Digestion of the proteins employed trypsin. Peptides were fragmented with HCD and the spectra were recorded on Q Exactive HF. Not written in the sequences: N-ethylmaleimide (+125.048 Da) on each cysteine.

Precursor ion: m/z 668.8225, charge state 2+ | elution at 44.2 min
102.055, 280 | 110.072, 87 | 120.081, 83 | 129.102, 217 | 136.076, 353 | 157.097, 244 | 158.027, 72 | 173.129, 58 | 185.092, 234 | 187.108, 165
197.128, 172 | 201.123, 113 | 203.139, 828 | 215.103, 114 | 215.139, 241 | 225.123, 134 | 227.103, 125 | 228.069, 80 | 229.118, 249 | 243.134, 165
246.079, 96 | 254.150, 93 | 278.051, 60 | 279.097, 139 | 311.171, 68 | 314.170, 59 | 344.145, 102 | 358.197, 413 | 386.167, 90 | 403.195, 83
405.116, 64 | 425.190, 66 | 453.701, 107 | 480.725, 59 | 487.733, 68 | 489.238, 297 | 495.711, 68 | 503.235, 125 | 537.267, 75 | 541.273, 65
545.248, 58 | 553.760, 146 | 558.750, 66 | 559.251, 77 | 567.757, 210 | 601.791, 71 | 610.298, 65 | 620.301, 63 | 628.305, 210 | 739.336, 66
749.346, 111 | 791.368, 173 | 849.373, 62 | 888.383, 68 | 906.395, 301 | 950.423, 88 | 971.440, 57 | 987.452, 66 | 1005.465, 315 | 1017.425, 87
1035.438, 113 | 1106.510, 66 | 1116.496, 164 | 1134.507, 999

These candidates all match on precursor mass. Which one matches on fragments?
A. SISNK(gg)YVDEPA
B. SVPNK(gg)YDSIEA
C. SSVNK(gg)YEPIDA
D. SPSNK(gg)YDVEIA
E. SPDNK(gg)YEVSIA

Pick D, SPSNK(gg)YDVEIA.

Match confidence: 0.98
Ions assigned:
203.139	y2 +IA
185.092	b2 +SP
386.167	b4 +SN
628.305	b5 +K(gg)
791.368	b6 +Y
906.395	b7 +D
453.701	b7^2
1005.465	b8 +V
503.235	b8^2
1134.507	b9 +E
567.757	b9^2
314.170	y3-H2O
610.298	b5-H2O
888.383	b7-H2O
987.452	b8-H2O
1116.496	b9-H2O
558.750	b9-H2O^2
157.097	a2
1106.510	a9
187.108	internal DV-CO
201.123	internal VE-CO
215.103	internal DV
215.139	internal EI-CO
225.123	internal EI-H2O
229.118	internal VE
243.134	internal EI
279.097	internal YD
344.145	internal DVE
541.273	internal PSNK(gg)
620.301	internal K(gg)YDV
102.055	imm. E
136.076	imm. Y
559.251	b9-H2O^2 M+1